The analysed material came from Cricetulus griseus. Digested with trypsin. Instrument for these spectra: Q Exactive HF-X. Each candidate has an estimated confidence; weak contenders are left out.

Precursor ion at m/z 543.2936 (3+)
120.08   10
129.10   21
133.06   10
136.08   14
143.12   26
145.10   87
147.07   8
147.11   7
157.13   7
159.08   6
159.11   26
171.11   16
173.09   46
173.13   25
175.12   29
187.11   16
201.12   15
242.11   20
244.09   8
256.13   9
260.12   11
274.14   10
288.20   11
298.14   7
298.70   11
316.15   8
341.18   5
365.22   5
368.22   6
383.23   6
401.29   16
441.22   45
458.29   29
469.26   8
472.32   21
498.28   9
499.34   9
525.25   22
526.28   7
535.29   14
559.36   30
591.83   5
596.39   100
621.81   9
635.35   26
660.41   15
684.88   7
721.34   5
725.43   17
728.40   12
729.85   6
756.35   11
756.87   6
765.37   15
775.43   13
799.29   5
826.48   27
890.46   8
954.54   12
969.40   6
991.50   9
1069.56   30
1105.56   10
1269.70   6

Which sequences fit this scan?
- TASVSIN[+0.9840]QTEPPKVR (99%)

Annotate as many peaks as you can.
596.39  y5
145.10  a2
173.09  b2
1069.56  y9
175.12  y1
826.48  y7
159.11  internal SV-CO
635.35  y11++
173.13  internal SI-CO
242.11  b3-H2O
725.43  y6
187.11  internal SV
201.12  internal SI
535.29  y9++
954.54  y8
728.40  y13++
298.70  y5++
260.12  b3
274.14  internal SVS
499.34  y4
256.13  internal SVS-H2O
244.09  internal N[+0.9840]Q
469.26  y8-NH3++
316.15  internal SIN[+0.9840]
684.88  y12++
526.28  y9-H2O++
298.14  internal SIN[+0.9840]-H2O
159.08  internal AS
591.83  y10++
341.18  b4-H2O

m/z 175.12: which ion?
The peak at m/z 175.12 belongs to y1, i.e. the last residue (R), charge 1+.